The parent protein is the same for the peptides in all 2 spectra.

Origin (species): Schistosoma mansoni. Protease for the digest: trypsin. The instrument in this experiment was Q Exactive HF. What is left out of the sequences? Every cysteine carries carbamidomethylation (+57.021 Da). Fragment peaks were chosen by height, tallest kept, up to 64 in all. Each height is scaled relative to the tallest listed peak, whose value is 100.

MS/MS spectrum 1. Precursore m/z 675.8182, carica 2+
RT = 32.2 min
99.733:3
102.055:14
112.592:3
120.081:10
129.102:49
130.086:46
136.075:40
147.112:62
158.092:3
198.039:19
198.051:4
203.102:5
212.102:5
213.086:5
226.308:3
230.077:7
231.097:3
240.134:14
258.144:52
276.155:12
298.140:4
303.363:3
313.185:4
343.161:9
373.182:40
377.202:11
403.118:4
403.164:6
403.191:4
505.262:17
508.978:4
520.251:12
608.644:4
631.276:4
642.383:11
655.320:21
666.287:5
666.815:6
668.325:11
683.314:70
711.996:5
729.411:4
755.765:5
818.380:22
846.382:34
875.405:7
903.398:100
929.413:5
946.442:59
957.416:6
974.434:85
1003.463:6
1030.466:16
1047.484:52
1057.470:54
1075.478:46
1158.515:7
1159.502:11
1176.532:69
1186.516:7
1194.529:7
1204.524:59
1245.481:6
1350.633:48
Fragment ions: 147.112 y1; 276.155 y2; 377.202 y3; 505.262 y5; 668.325 y6; 1194.529 y10; 373.182 b3; 520.251 b4; 683.314 b5; 846.382 b6; 903.398 b7; 974.434 b8; 1075.478 b9; 1204.524 b10; 129.102 y1-H2O; 130.086 y1-NH3; 258.144 y2-H2O; 666.287 b5-NH3; 957.416 b8-NH3; 1057.470 b9-H2O; 1186.516 b10-H2O; 655.320 a5; 818.380 a6; 875.405 a7; 946.442 a8; 1047.484 a9; 1176.532 a10; 666.815 precursor-H2O++; 1350.633 precursor; 203.102 internal-TE-CO; 213.086 internal-TE-H2O; 231.097 internal-TE; 102.055 immonium E; 120.081 immonium F; 136.075 immonium Y
Proposed sequence: RTDFYYGATEK - almost certain, 99%

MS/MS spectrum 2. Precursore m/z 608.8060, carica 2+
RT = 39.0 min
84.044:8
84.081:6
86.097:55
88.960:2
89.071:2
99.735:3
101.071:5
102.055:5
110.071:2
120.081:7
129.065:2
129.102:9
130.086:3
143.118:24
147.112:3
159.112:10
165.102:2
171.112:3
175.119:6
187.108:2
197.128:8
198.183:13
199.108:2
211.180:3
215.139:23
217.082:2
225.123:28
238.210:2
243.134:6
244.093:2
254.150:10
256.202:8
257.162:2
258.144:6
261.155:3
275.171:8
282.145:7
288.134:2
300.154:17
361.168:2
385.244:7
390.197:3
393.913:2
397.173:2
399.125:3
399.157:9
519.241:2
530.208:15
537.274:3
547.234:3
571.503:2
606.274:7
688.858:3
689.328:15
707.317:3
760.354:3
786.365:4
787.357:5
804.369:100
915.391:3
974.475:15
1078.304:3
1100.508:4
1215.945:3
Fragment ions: 147.112 y1; 275.171 y2; 390.197 y3; 519.241 y4; 606.274 y5; 707.317 y6; 804.369 y7; 974.475 y9; 243.134 b2; 300.154 b3; 129.102 y1-H2O; 130.086 y1-NH3; 257.162 y2-H2O; 258.144 y2-NH3; 786.365 y7-H2O; 225.123 b2-H2O; 282.145 b3-H2O; 102.055 a1; 215.139 a2; 143.118 internal-LG-CO; 171.112 internal-LG; 199.108 internal-PT; 217.082 internal-SE; 244.093 internal-DQ; 530.208 internal-PTSED; 84.044 immonium E-H2O; 84.081 immonium K-NH3; 86.097 immonium L/I; 101.071 immonium Q
Proposed sequence: ELGLPTSEDQK - almost certain, 99%

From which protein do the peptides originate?
Nuclear migration protein nudC (G4LYV3).

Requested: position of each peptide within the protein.
RTDFYYGATEK (32-42), ELGLPTSEDQK (292-302).

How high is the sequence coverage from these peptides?
The peptides cover 22 of the 325 residues, i.e. 7%.